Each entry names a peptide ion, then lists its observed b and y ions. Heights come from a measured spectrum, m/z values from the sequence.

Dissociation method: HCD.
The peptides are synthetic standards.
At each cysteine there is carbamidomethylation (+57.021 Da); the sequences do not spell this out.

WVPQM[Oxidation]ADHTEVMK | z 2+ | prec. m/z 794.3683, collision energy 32
-----
147.113=12 y1
278.153=15 y2
286.155=5 b2
377.222=4 y3
506.264=4 y4
539.239=2 y9^2+
603.268=6 y10^2+
607.312=2 y5
651.794=100 y11^2+
701.329=2 y12^2+
744.371=11 y6
859.398=5 y7
930.435=9 y8
981.425=4 b8
1077.470=11 y9
1302.582=21 y11
-----

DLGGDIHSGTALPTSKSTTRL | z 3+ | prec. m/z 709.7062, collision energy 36
-----
229.118=23 b2
286.140=7 b3
288.203=2 y2
343.161=6 b4
353.216=5 y6^2+
389.251=3 y3
396.732=5 y7^2+
447.256=10 y8^2+
458.188=12 b5
490.298=9 y4
495.783=42 y9^2+
552.325=4 y10^2+
571.272=5 b6
577.330=54 y5
705.425=20 y6
708.331=15 b7
710.394=8 y14^2+
778.923=14 y15^2+
792.457=39 y7
795.363=10 b8
835.465=3 y16^2+
852.385=5 b9
893.505=37 y8
921.489=2 y18^2+
950.000=11 y19^2+
953.432=13 b10
990.558=100 y9
1024.469=31 b11
1103.642=7 y10
1137.553=15 b12
1174.679=4 y11
1275.727=2 y12
1332.748=5 y13
1419.780=6 y14
-----

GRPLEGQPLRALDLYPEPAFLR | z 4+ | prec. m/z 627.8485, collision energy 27
-----
175.119=2 y1
288.203=1 y2
302.184=16 y5^2+
369.698=2 b7^2+
415.232=32 y7^2+
435.271=2 y3
496.764=2 y8^2+
506.309=3 y4
553.306=2 y9^2+
553.309=2 b5
603.361=71 y5
610.331=3 b6
702.391=50 b13^2+
702.880=41 y12^2+
732.404=6 y6
733.404=3 y19^3+
738.389=3 b7
758.933=89 b14^2+
829.457=54 y7
840.465=100 b15^2+
885.999=3 y15^2+
953.513=11 b17^2+
-----

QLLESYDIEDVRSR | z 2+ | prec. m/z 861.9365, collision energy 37
-----
175.119=31 y1
242.150=60 b2
262.151=10 y2
355.234=37 b3
437.741=49 y7^2+
517.320=100 y4
620.302=40 y10^2+
632.347=11 y5
741.365=31 y12^2+
874.474=33 y7
1239.596=9 y10
-----

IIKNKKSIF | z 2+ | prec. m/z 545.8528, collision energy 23
-----
227.175=24 b2
279.170=11 y2
432.769=82 y7^2+
463.313=100 b8^2+
489.311=25 y8^2+
494.297=17 y4
736.435=26 y6
864.530=67 y7
-----